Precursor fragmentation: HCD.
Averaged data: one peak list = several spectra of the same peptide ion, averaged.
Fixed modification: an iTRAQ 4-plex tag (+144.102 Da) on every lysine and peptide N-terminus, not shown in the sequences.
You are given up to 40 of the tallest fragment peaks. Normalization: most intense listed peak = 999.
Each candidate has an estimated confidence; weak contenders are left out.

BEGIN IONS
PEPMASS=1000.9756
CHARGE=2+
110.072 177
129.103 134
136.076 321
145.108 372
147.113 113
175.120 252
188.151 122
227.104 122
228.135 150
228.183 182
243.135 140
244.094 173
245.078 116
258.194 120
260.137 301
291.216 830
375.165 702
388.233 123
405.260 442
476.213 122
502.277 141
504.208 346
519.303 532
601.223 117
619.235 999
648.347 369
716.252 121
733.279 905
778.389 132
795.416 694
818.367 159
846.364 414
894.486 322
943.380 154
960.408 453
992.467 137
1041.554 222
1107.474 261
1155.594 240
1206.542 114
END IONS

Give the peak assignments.
y1 +K	291.216
y2 +N	405.260
y3 +N	519.303
y4 +E	648.347
y5 +F	795.416
y6 +V	894.486
y7 +F	1041.554
y8 +N	1155.594
b1 +D	260.137
b2 +D	375.165
b3 +E	504.208
b4 +D	619.235
b5 +N	733.279
b6 +L	846.364
b7 +N	960.408
b8 +F	1107.474
b9 +V	1206.542
y2-NH3	388.233
y3-NH3	502.277
y5-NH3	778.389
b4-H2O	601.223
b5-NH3	716.252
b7-NH3	943.380
a3	476.213
a6	818.367
parent-NH3^2	992.467
int(NL)	228.135
int(EN)	244.094
int(DE)	245.078
cleaved tag	145.108

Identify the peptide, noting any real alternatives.
1. DDEDNLNFVFENNK 99%

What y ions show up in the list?
y1, y2, y3, y4, y5, y6, y7 and y8.